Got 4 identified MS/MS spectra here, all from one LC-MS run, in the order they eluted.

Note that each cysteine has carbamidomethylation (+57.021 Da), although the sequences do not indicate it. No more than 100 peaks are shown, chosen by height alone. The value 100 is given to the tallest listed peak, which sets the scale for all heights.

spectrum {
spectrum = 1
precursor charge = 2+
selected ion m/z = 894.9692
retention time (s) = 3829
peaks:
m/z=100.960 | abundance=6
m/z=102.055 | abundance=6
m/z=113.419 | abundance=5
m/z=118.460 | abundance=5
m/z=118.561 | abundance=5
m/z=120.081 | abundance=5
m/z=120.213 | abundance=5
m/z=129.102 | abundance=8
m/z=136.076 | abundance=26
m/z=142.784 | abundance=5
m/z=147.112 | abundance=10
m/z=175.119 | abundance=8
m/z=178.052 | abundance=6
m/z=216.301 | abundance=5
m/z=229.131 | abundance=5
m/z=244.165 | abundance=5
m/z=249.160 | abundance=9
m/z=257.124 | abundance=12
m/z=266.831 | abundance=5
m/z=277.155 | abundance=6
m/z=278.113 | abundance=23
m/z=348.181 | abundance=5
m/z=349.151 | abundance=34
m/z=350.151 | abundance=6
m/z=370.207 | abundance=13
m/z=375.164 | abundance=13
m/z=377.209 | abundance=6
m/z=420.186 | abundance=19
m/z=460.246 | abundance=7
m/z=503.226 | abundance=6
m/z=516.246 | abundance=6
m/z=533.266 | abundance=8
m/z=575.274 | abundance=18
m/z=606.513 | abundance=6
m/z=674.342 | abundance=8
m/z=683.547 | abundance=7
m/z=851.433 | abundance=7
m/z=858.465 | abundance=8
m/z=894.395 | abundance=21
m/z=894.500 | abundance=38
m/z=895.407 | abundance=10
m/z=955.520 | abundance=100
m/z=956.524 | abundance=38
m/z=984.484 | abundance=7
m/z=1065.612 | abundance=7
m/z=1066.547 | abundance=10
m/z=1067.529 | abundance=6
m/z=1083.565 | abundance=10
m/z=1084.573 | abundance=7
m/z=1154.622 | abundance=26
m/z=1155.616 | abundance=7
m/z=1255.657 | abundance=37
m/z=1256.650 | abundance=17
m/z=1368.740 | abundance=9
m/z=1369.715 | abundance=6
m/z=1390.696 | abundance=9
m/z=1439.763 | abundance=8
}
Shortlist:
* YNAALTAQPALVDNQAK via the M+1 peak, secure
Calculated mass: 1786.9214 Da
Backbone bonds with an ion: 12 of 16
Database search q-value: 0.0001
Order not shown by the fragments: Y1-N2, A10-L11, N14-A16
Fragment matches: 147.112 [y1], 460.246 [y4], 575.274 [y5], 674.342 [y6], 858.465 [y8], 955.520 [y9], 1083.565 [y10], 1154.622 [y11], 1255.657 [y12], 1368.740 [y13], 1439.763 [y14], 278.113 [b2], 349.151 [b3], 420.186 [b4], 533.266 [b5], 129.102 [y1-H2O], 1066.547 [y10-NH3], 516.246 [b5-NH3], 984.484 [b10-NH3], 257.124 [int. NAA], 370.207 [int. NAAL], 136.076 [imm Y], 350.151 [b3 iso1], 956.524 [y9 iso1], 1084.573 [y10 iso1], 1155.616 [y11 iso1], 1256.650 [y12 iso1]

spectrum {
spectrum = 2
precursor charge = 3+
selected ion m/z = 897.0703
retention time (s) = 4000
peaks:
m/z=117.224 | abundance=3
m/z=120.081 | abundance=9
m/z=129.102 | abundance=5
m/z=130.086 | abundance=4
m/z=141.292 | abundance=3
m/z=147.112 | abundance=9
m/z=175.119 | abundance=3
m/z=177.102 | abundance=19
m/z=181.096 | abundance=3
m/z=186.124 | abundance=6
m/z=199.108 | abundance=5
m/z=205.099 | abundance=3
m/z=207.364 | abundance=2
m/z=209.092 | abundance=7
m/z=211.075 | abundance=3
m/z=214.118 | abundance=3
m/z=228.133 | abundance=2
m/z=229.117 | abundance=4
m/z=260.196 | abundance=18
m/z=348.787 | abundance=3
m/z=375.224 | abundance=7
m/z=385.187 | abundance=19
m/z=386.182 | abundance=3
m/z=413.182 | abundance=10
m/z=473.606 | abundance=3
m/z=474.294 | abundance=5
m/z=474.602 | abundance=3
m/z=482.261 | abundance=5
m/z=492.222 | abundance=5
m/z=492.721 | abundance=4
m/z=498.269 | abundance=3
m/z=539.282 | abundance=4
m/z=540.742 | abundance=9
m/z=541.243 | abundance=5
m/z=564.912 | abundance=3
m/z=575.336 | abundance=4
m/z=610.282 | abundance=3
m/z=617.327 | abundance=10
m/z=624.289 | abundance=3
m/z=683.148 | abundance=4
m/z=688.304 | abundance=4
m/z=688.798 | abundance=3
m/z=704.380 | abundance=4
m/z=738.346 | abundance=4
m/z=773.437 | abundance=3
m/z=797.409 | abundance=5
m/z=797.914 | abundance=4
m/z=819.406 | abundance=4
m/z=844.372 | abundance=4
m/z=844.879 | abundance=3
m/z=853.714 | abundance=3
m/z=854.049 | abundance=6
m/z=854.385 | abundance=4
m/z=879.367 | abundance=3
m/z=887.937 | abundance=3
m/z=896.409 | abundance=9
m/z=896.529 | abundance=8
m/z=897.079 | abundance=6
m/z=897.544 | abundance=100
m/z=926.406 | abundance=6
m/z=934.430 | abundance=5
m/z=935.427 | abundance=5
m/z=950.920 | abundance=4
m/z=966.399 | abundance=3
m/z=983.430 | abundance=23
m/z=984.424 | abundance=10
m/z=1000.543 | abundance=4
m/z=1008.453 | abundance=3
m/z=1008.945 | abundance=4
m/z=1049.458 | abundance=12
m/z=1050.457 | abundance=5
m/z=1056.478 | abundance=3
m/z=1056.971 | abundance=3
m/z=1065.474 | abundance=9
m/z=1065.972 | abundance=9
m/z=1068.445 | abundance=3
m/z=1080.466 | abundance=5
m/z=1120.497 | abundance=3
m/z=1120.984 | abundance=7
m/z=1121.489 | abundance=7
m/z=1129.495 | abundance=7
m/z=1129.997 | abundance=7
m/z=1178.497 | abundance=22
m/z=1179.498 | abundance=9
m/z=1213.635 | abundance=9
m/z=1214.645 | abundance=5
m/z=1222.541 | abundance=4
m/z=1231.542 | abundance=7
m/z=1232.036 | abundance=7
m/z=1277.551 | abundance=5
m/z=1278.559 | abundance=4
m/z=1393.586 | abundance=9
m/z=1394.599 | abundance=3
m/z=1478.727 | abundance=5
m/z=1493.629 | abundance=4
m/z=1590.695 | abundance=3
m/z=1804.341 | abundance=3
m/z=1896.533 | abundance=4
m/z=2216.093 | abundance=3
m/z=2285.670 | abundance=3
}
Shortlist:
* EPGFQNDRGPPSEVEDDDETVDLK via the M+1 peak, secure
Calculated mass: 2687.1835 Da
Backbone bonds with an ion: 19 of 23
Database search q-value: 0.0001
Order not shown by the fragments: G3-F4, D7-G9, S12-E13
Fragment matches: 147.112 [y1], 260.196 [y2], 375.224 [y3], 474.294 [y4], 575.336 [y5], 704.380 [y6], 819.406 [y7], 934.430 [y8], 1049.458 [y9], 1178.497 [y10], 1277.551 [y11], 1493.629 [y13], 1590.695 [y14], 844.372 [y15++], 1008.453 [y18++], 1065.474 [y19++], 1129.495 [y20++], 1231.542 [y22++], 853.714 [y23+++], 129.102 [y1-H2O], 130.086 [y1-NH3], 1056.478 [y19-H2O++], 1120.497 [y20-H2O++], 1120.984 [y20-NH3++], 1222.541 [y22-H2O++], 209.092 [b2-H2O], 413.182 [b4-H2O], 926.406 [b8-H2O], 983.430 [b9-H2O], 492.222 [b9-H2O++], 1080.466 [b10-H2O], 540.742 [b10-H2O++], 1393.586 [b13-H2O], 199.108 [a2], 229.117 [int. EV], 120.081 [imm F], 492.721 [b9-H2O++ iso1], 541.243 [b10-H2O++ iso1], 844.879 [y15++ iso1], 854.049 [y23+++ iso1], 854.385 [y23+++ iso2], 935.427 [y8 iso1], 1050.457 [y9 iso1], 1056.971 [y19-H2O++ iso1], 1065.972 [y19++ iso1], 1121.489 [y20-NH3++ iso1], 1129.997 [y20++ iso1], 1179.498 [y10 iso1], 1232.036 [y22++ iso1], 1278.559 [y11 iso1], 1394.599 [b13-H2O iso1]

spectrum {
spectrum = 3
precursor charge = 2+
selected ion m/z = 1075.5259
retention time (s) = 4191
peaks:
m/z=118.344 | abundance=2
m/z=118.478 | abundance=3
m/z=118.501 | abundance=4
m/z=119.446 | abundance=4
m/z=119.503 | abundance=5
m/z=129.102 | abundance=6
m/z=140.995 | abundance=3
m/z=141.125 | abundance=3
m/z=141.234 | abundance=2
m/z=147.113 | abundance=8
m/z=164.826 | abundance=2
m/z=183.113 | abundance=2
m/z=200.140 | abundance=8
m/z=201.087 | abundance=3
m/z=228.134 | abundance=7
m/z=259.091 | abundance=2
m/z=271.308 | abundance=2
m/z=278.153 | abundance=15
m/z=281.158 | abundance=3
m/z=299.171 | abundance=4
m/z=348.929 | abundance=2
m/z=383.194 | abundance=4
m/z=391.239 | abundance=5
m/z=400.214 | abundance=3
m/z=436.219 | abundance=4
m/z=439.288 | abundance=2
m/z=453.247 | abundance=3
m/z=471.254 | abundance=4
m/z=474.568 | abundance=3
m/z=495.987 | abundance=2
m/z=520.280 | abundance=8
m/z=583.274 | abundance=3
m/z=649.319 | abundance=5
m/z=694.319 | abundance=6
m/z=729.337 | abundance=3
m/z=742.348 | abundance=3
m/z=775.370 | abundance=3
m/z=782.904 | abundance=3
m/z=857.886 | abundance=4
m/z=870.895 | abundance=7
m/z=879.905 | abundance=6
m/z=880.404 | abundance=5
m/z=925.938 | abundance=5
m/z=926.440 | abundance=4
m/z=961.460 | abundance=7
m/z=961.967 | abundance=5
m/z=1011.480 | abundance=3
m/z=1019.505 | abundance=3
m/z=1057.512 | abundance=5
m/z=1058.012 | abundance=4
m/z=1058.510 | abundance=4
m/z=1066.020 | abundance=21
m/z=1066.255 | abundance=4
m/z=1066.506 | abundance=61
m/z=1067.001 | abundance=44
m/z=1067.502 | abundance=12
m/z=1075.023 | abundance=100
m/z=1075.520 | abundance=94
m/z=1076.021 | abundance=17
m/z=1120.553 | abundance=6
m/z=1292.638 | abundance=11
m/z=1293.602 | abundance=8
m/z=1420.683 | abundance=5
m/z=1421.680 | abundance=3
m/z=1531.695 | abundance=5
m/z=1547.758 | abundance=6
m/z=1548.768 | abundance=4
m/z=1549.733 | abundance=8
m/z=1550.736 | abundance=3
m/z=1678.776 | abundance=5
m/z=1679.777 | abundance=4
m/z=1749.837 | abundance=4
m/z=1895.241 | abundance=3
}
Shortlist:
* QVATAEEKGDTQEIEEIMK via the M+1 peak, secure
Calculated mass: 2148.0256 Da
Backbone bonds with an ion: 14 of 18
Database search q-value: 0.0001
Order not shown by the fragments: Q1-V2, K8-D10, Q12-E13
Fragment matches: 147.113 [y1], 278.153 [y2], 391.239 [y3], 520.280 [y4], 649.319 [y5], 1019.505 [y8], 1120.553 [y9], 1420.683 [y12], 1549.733 [y13], 775.370 [y13++], 1678.776 [y14], 1749.837 [y15], 925.938 [y16++], 961.460 [y17++], 228.134 [b2], 299.171 [b3], 400.214 [b4], 471.254 [b5], 729.337 [b7], 694.319 [b13++], 879.905 [b16++], 129.102 [y1-H2O], 281.158 [b3-H2O], 383.194 [b4-NH3], 453.247 [b5-H2O], 583.274 [b6-NH3], 1011.480 [b10-H2O], 742.348 [b14-NH3++], 870.895 [b16-H2O++], 200.140 [a2], 1066.020 [precursor-H2O++], 1066.506 [precursor-NH3++], 1075.023 [precursor++], 201.087 [int. AE], 259.091 [int. EE], 880.404 [b16++ iso1], 926.440 [y16++ iso1], 961.967 [y17++ iso1], 1067.001 [precursor-NH3++ iso1], 1067.502 [precursor-NH3++ iso2], 1075.520 [precursor++ iso1], 1076.021 [precursor++ iso2], 1421.680 [y12 iso1], 1550.736 [y13 iso1], 1679.777 [y14 iso1]

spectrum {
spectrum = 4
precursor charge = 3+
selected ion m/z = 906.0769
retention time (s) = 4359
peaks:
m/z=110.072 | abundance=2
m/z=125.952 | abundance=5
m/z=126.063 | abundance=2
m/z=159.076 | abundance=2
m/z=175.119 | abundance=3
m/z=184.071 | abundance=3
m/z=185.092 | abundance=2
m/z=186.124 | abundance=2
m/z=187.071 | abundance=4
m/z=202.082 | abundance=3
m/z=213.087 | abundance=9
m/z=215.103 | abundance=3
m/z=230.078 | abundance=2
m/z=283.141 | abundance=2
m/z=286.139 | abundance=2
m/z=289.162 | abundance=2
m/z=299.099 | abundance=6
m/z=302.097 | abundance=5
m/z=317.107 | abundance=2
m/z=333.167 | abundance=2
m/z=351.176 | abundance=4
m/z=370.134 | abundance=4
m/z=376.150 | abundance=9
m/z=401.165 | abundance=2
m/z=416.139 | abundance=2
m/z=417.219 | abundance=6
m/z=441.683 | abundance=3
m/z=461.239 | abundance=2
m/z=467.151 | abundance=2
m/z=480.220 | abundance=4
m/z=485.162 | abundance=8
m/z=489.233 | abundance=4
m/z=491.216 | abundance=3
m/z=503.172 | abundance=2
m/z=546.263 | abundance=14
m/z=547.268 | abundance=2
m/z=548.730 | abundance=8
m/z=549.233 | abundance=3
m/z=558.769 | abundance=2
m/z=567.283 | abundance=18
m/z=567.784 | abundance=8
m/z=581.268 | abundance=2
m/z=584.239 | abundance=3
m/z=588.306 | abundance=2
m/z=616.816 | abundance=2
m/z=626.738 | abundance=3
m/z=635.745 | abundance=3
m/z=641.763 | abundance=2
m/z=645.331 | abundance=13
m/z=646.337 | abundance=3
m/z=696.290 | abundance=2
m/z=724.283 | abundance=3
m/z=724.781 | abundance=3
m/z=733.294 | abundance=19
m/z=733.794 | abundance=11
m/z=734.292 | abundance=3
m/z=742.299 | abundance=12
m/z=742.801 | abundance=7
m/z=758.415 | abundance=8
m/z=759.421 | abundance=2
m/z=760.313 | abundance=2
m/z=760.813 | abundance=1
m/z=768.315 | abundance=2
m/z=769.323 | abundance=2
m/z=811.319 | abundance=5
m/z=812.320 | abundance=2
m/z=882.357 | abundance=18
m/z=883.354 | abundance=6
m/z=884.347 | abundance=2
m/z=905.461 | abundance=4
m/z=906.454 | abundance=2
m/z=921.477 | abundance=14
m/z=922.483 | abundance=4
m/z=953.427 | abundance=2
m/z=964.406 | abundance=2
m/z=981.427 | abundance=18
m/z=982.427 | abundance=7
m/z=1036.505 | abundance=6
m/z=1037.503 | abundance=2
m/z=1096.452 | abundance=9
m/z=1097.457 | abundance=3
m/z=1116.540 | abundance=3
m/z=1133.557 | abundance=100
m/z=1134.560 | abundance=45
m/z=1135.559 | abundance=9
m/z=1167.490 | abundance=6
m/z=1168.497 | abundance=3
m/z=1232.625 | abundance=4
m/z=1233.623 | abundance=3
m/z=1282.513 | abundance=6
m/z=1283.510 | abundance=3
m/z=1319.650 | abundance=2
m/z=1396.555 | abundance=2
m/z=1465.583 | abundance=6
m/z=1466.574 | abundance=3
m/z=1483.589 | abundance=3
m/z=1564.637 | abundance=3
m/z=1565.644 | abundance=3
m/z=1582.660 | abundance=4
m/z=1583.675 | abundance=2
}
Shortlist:
* NVHETDDAVDADNSVPDYLVEQNR via the M+1 peak, secure
Calculated mass: 2714.2056 Da
Backbone bonds with an ion: 21 of 23
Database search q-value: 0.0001
Order not shown by the fragments: N1-H3
Fragment matches: 175.119 [y1], 289.162 [y2], 417.219 [y3], 546.263 [y4], 645.331 [y5], 758.415 [y6], 921.477 [y7], 461.239 [y7++], 1036.505 [y8], 1133.557 [y9], 567.283 [y9++], 1232.625 [y10], 616.816 [y10++], 1319.650 [y11], 351.176 [b3], 480.220 [b4], 581.268 [b5], 696.290 [b6], 811.319 [b7], 882.357 [b8], 441.683 [b8++], 981.427 [b9], 491.216 [b9++], 1096.452 [b10], 548.730 [b10++], 1167.490 [b11], 1282.513 [b12], 641.763 [b12++], 1396.555 [b13], 1483.589 [b14], 742.299 [b14++], 1582.660 [b15], 1116.540 [y9-NH3], 558.769 [y9-NH3++], 333.167 [b3-H2O], 964.406 [b9-NH3], 1465.583 [b14-H2O], 733.294 [b14-H2O++], 1564.637 [b15-H2O], 186.124 [a2], 953.427 [a9], 159.076 [int. DA-CO], 184.071 [int. NS-H2O], 185.092 [int. PD-CO], 187.071 [int. DA], 202.082 [int. NS], 213.087 [int. PD], 215.103 [int. VD], 230.078 [int. DN], 286.139 [int. DAV], 299.099 [int. DNS-H2O], 302.097 [int. DDA], 317.107 [int. DNS], 376.150 [int. PDY], 401.165 [int. DDAV], 416.139 [int. DADN], 489.233 [int. PDYL], 588.306 [int. PDYLV], 110.072 [imm H], 547.268 [y4 iso1], 549.233 [b10++ iso1], 567.784 [y9++ iso1], 646.337 [y5 iso1], 733.794 [b14-H2O++ iso1], 734.292 [b14-H2O++ iso2], 742.801 [b14++ iso1], 759.421 [y6 iso1], 812.320 [b7 iso1], 883.354 [b8 iso1], 922.483 [y7 iso1], 982.427 [b9 iso1], 1037.503 [y8 iso1], 1097.457 [b10 iso1], 1134.560 [y9 iso1], 1135.559 [y9 iso2], 1168.497 [b11 iso1], 1233.623 [y10 iso1], 1283.510 [b12 iso1], 1466.574 [b14-H2O iso1], 1565.644 [b15-H2O iso1], 1583.675 [b15 iso1]

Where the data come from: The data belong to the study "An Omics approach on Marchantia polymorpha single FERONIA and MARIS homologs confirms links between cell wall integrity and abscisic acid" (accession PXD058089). Sample organism: Marchantia polymorpha. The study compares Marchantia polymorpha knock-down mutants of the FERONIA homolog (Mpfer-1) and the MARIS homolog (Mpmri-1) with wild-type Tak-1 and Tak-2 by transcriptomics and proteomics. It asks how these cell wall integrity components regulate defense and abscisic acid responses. Conditions of this sample: run type: fraction series; material: thallus with rhizoids; pooled conditions: Tak-1, Tak-2, Mpfer-1, Mpmri-1; extract: strong cation exchange fractionation; fraction: SCX fraction 5. Digested with trypsin. Spectra were acquired by HCD fragmentation; the instrument was Q Exactive Plus.